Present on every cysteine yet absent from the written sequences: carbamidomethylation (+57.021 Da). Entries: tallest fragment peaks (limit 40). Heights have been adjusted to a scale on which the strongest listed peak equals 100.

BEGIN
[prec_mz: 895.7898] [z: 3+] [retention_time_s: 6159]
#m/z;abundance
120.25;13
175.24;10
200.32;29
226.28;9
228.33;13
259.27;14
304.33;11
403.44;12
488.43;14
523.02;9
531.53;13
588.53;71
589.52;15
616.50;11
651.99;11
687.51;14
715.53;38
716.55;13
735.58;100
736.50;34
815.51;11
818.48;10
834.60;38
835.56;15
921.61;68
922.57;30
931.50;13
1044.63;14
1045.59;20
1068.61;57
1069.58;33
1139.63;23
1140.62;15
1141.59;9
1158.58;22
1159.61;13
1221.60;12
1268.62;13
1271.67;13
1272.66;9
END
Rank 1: unidentified

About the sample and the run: Origin (species): Homo sapiens. Enzyme: trypsin. Spectra from Orbitrap Fusion Lumos, fragmentation method HCD. Fragments were measured at unit resolution, so match them within 0.5 m/z.